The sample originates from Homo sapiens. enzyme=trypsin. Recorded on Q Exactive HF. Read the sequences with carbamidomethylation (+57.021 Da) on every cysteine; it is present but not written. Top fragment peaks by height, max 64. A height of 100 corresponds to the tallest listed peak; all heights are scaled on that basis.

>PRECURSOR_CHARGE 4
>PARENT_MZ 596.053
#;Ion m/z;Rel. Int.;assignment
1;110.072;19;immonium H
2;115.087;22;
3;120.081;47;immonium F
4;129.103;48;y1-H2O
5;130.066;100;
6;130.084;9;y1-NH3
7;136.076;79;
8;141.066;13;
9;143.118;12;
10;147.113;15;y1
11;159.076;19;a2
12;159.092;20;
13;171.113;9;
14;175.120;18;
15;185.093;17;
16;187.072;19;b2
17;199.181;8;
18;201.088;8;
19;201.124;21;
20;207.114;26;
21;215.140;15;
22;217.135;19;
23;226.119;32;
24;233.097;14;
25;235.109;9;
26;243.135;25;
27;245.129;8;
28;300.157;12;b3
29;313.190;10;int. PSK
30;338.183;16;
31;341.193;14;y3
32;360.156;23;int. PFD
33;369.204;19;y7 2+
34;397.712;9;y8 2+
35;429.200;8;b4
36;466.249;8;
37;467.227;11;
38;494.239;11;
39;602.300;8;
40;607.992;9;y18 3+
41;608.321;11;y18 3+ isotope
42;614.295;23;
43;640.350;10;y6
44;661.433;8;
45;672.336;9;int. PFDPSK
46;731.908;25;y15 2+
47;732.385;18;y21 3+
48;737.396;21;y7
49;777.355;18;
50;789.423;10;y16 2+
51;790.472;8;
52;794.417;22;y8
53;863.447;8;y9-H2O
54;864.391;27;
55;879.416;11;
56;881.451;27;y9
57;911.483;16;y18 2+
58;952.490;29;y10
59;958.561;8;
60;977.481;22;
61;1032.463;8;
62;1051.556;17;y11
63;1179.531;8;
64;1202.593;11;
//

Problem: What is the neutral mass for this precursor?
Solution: 2380.183 Da, obtained as 4 × (m/z − 1.00728).

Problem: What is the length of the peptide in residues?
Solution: 23 residues.

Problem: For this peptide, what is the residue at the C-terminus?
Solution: Lysine [K].

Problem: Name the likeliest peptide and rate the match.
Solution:
#1 ADIEMPFDPSKVVASGPGLEHGK [0.99]